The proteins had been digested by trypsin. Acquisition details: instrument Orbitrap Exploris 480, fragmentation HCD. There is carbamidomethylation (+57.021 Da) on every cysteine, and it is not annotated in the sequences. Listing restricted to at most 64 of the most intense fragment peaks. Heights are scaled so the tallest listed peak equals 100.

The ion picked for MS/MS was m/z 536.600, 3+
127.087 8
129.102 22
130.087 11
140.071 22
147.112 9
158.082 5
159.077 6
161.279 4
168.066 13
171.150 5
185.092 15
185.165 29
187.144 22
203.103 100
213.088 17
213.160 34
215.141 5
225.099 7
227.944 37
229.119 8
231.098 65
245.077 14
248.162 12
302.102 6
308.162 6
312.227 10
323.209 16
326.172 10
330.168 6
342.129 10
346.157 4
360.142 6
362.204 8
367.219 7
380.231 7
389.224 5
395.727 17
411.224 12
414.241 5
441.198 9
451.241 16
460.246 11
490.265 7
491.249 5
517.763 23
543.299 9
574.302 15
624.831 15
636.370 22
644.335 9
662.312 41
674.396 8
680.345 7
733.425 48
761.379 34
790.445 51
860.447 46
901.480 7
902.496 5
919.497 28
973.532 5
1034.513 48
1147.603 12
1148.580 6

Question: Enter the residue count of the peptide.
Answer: Residues: 14.

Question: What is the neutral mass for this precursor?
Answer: Applying (m/z − 1.00728) × 3 yields 1606.778 Da.

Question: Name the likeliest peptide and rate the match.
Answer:
#1 TEETLDEGPPKYTK | 99%

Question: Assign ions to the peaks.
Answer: y1-H2O (129.10), y1-NH3 (130.09), y1 (147.11), int TL-CO (187.14), a2 (203.10), b2-H2O (213.09), int TL (215.14), int LD (229.12), b2 (231.10), int DE (245.08), y2 (248.16), int PPK (323.21), int TLD (330.17), b3-H2O (342.13), b3 (360.14), y6²⁺ (367.22), int GPPK (380.23), y7²⁺ (395.73), y3 (411.22), y8-H2O²⁺ (451.24), y8²⁺ (460.25), y9²⁺ (517.76), y10²⁺ (574.30), y11²⁺ (624.83), y5 (636.37), y12-H2O²⁺ (680.35), y6 (733.43), y7 (790.45), y8-H2O (901.48), y8 (919.50), y9 (1034.51), y10 (1147.60)
Probable second peptide in the scan: VIVVGDQSAGK [z=2] - b2 (213.16), b3 (312.23), y4 (362.20), y5 (490.27), y7 (662.31), y8 (761.38), y9 (860.45), y10 (973.53)